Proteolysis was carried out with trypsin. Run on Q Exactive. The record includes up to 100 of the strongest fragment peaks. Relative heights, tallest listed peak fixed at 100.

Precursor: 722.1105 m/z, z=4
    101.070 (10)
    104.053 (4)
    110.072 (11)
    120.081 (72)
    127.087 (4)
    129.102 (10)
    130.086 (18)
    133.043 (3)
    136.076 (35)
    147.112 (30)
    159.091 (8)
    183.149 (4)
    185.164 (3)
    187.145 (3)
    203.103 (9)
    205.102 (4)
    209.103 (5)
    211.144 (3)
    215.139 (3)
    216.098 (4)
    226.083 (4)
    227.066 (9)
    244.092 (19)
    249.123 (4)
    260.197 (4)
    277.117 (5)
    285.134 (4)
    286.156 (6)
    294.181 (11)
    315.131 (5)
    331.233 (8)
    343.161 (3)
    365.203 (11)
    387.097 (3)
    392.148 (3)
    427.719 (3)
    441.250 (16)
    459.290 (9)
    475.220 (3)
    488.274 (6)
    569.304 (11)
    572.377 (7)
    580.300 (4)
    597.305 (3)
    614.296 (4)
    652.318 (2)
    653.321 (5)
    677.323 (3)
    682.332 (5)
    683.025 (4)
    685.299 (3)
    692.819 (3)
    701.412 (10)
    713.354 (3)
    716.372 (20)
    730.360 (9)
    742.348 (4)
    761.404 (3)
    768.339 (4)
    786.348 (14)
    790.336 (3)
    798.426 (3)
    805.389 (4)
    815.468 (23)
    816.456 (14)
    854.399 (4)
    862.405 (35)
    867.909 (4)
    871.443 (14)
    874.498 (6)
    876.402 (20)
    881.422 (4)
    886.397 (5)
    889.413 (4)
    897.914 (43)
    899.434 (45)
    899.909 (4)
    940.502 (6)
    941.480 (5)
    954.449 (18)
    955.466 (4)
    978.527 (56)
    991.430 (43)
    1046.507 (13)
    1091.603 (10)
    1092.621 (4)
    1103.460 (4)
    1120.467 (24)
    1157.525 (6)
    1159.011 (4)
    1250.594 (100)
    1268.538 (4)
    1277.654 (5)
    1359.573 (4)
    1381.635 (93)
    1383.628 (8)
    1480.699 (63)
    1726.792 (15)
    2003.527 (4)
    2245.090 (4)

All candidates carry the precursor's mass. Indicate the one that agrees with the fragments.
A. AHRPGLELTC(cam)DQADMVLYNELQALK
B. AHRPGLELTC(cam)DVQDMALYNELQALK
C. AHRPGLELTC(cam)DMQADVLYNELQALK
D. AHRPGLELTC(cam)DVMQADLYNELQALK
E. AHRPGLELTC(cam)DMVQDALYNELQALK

Best fit: E
Matching the b and y ions to the spectrum gives 18 for A, 19 for B, 19 for C, 20 for D and 22 for E.

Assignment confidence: secure
What each peak is: 101.070 [imm. Q], 104.053 [imm. M], 110.072 [imm. H], 129.102 [y1-H2O], 130.086 [y1-NH3], 133.043 [imm. C(cam)], 136.076 [imm. Y], 147.112 [y1], 187.145 [int. LT-CO], 209.103 [b2], 215.139 [int. LT], 216.098 [int. QD-CO], 244.092 [int. QD], 260.197 [y2], 315.131 [int. QDA], 331.233 [y3], 343.161 [int. VQD], 365.203 [b3], 459.290 [y4], 488.274 [b9 2+], 572.377 [y5], 701.412 [y6], 761.404 [b7], 798.426 [y7-NH3], 815.468 [y7], 862.405 [b15 2+], 874.498 [b8], 889.413 [b16-NH3 2+], 897.914 [b16 2+], 954.449 [b17 2+], 978.527 [y8], 1091.603 [y9], 1157.525 [b20 2+], 1250.594 [b11], 1277.654 [y11], 1381.635 [b12], 1480.699 [b13]
Likely interfering peptide: VWFHDTLFEDC(cam)FQFFK (3+), giving 286.156 [b2], 294.181 [y2], 441.250 [y3], 569.304 [y4], 716.372 [y5], 876.402 [y6], 899.434 [b7], 991.430 [y7], 1046.507 [b8], 1120.467 [y8]